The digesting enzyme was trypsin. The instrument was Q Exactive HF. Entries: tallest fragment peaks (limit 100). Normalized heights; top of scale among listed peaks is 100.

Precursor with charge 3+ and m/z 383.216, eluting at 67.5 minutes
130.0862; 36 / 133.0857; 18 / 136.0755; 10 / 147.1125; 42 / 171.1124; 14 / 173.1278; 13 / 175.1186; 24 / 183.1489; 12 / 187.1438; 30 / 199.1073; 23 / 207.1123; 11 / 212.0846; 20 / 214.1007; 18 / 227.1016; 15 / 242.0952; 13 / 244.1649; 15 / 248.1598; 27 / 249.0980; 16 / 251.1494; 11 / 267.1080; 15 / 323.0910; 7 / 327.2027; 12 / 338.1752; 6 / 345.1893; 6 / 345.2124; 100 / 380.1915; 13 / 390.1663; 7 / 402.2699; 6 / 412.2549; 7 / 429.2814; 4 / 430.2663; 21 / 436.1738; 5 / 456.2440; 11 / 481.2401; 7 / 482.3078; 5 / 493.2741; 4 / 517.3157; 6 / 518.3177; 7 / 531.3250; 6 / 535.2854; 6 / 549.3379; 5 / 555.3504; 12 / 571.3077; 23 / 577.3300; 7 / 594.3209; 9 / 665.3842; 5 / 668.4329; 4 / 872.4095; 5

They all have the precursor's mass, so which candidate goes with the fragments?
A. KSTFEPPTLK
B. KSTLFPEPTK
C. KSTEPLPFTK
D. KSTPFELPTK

B, which is KSTLFPEPTK.

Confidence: 99%
Marked peaks:
m/z 147.1125: y1
m/z 248.1598: y2
m/z 345.2124: y3
m/z 571.3077: y5
m/z 430.2663: b4
m/z 577.3300: b5
m/z 130.0862: y1-NH3
m/z 327.2027: y3-H2O
m/z 456.2440: y4-H2O
m/z 199.1073: b2-NH3
m/z 412.2549: b4-H2O
m/z 402.2699: a4
m/z 549.3379: a5
m/z 227.1016: int. PE